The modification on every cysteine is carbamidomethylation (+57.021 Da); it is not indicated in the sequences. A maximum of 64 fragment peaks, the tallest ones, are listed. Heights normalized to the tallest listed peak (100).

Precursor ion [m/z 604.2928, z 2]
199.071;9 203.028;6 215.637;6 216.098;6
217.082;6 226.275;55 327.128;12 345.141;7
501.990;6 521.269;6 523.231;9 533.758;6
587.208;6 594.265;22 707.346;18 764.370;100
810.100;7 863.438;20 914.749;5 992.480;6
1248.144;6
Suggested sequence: AGSEVGLANAM[Dioxidation]R
Certainty: high, 85%
Mods: dioxidation on M11 | Molecular formula: C47H82N16O19S | Theoretical neutral mass: 1206.5663 Da | Error: +3.9 ppm | Share of listed intensity explained: 67% | Bonds covered: 6 of 11 | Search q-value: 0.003 | Organism: Chlamydomonas reinhardtii | Order not fixed by the main ion series: A1-S3, N9-R12
Peak assignments:
523.23,y4
594.27,y5 +A
707.35,y6 +L
764.37,y7 +G
863.44,y8 +V
992.48,y9 +E
216.10,b3 +AGS
345.14,b4 +E
327.13,b4-H2O
199.07,SE-H2O internal
217.08,SE internal

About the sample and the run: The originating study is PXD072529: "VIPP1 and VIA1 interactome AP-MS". Species in the dataset: Synechocystis sp. PCC 6803 and Chlamydomonas reinhardtii. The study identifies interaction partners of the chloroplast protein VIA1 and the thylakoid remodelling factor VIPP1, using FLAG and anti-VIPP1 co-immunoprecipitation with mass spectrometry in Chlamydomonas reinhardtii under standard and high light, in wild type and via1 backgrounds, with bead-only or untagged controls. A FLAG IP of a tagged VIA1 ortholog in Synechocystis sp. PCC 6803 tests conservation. Experimental condition: extract: co-immunoprecipitation eluate, in-gel trypsin digest. The sample was digested using trypsin. The method of fragmentation was HCD.